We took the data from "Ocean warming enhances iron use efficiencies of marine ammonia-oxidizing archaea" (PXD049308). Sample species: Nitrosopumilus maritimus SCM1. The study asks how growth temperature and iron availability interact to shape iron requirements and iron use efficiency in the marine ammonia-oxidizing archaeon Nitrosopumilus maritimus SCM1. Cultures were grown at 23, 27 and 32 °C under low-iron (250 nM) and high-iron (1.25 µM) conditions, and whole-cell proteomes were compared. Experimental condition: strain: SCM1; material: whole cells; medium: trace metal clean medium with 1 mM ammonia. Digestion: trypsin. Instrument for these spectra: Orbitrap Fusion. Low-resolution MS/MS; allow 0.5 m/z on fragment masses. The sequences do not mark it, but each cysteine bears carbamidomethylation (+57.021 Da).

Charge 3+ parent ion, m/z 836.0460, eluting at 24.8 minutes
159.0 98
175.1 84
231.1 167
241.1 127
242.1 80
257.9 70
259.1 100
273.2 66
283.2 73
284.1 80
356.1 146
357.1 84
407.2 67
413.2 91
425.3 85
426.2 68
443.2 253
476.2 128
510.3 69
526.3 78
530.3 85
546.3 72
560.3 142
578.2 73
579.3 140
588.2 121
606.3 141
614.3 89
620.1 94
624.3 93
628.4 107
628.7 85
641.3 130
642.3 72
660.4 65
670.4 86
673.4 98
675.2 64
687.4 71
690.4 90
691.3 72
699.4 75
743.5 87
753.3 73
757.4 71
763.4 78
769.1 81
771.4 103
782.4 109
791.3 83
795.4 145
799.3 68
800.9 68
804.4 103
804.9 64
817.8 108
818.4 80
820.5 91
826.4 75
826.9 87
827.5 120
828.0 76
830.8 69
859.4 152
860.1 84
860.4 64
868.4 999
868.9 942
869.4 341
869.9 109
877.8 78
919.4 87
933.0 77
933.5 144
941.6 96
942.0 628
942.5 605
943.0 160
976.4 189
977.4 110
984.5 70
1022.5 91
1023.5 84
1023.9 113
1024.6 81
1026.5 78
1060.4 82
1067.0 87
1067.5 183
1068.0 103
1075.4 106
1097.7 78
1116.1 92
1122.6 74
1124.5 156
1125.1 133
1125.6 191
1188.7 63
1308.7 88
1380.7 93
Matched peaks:
a(2) or b(4)^2+ 231.1
b(2)-H2O 241.1
b(2) 259.1
y(2) 284.1
b(3)-H2O 356.1
b(4)-H2O 443.2
y(4) 526.3
b(5) or y(5)-NH3 624.3
y(5) 641.3
y(5) iso1 642.3
y(12)^2+ 690.4
b(6)-H2O 753.3
b(6) 771.4
b(7) or y(15)^2+ 868.4
y(16)^2+ 942.0
y(17)^2+ 1023.9
y(18)^2+ 1067.0
y(19)^2+ 1124.5
y(11) 1308.7
First choice: EEDSYFPCVASHDSLKDEIHK [confident]
Modifications: only the fixed ones | Chemical formula: C108H160N28O39S | Error: +1.7 ppm | Cleavages seen: 10 of 20 | Protein match: Hemerythrin-like domain-containing protein (Nmar_1353, A9A2L0) | Protein's organism: Nitrosopumilus maritimus